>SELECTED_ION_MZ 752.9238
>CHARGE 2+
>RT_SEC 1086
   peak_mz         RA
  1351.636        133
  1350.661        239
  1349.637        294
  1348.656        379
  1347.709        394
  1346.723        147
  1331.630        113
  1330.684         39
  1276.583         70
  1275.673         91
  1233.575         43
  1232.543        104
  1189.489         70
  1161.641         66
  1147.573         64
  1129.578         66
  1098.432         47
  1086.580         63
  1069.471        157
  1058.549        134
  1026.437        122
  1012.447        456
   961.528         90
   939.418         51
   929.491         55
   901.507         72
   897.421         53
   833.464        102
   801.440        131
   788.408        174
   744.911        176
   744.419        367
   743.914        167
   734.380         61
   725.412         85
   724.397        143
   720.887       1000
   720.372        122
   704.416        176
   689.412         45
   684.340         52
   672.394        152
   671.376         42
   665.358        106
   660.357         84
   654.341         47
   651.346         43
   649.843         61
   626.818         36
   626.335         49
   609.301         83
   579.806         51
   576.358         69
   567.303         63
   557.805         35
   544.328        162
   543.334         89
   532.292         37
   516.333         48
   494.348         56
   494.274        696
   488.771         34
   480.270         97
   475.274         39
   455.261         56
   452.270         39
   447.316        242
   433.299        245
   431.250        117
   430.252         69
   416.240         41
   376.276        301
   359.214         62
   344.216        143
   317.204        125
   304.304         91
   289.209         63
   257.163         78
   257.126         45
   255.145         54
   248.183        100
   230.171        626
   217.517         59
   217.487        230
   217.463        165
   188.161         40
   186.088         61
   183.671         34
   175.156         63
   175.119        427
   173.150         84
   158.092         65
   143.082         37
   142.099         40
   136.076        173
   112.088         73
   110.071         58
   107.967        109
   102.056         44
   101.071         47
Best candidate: [TMT6plex]-NSLQEQEAK[TMT6plex]
Posterior probability: 99%
Chemical formula: C58[13C]8H111N15[15N]2O22 | Theoretical neutral mass: 1503.8299 Da | Precursor mass error: +2.1 ppm
Identified fragments: 376.276 (y1), 447.316 (y2), 576.358 (y3), 704.416 (y4), 833.464 (y5), 961.528 (y6), 1161.641 (y8), 344.216 (b1), 431.250 (b2), 544.328 (b3), 672.394 (b4), 801.440 (b5), 929.491 (b6), 1058.549 (b7), 1129.578 (b8), 516.333 (a3), 901.507 (a6), 743.914 (precursor-H2O²⁺), 744.419 (precursor-NH3²⁺), 101.071 (Imm-Q), 102.056 (Imm-E), 230.171 (intact tag)
Probably co-isolated: [TMT6plex]-SYSSGGEDGYVR, 2+, precursor 753.36. Ions: 175.119 (y1), 480.270 (b2), 494.274 (y4), 567.303 (b3), 609.301 (y5), 897.421 (b7), 939.418 (y9), 1012.447 (b8), 1069.471 (b9), 1232.543 (b10)

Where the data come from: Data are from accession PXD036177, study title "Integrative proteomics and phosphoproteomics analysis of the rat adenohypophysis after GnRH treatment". The sample was taken from Rattus norvegicus. Experimental condition: material: adenohypophysis; multiplexed conditions: negative control and GnRH (gonadorelin) treated. Digestion protease: trypsin. MS instrument: Q Exactive HF | fragmentation: HCD.